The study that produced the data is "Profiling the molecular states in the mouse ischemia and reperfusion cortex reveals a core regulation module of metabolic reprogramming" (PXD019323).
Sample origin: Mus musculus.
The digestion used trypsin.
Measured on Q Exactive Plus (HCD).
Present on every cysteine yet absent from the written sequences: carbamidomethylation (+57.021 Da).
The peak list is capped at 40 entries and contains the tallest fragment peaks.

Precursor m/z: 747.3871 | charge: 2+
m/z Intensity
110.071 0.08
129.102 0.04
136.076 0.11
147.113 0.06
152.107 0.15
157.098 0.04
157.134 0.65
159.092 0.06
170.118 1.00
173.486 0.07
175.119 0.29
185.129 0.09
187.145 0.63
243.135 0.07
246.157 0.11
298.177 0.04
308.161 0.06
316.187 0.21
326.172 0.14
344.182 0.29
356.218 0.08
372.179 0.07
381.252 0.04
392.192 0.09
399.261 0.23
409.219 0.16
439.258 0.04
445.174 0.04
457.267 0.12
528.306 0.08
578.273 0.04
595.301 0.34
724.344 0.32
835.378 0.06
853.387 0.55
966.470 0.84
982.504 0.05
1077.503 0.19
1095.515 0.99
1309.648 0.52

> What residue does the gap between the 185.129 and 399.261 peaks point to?
For a gap of 214.132, the match is lysine (K) with hydroxyisobutyrylation, with residue mass 214.132.

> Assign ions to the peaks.
175.119 y1 +R
246.157 y2 +A
409.219 y3 +Y
595.301 y4 +W
724.344 y5 +E
853.387 y6 +E
966.470 y7 +L
1095.515 y8 +E
1309.648 y9 +K[hydroxyisobutyryl]
185.129 b2 +AI
399.261 b3 +K[hydroxyisobutyryl]
528.306 b4 +E
392.192 y3-NH3
578.273 y4-NH3
835.378 y6-H2O
1077.503 y8-H2O
381.252 b3-H2O
157.134 a2
243.135 int(EL)
316.187 int(K[hydroxyisobutyryl]E-CO)
326.172 int(K[hydroxyisobutyryl]E-H2O)
344.182 int(K[hydroxyisobutyryl]E)
372.179 int(ELE)
439.258 int(IK[hydroxyisobutyryl]E-H2O)
445.174 int(EEW)
457.267 int(IK[hydroxyisobutyryl]E)
136.076 imm(Y)
159.092 imm(W)

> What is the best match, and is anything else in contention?
1. AIK[hydroxyisobutyryl]ELEEWYAR, probability 90%

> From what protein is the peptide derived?
Clathrin light chain A (Clta, O08585), residues 138 to 148.

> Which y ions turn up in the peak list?
y1, y2, y3, y4, y5, y6, y7, y8 and y9.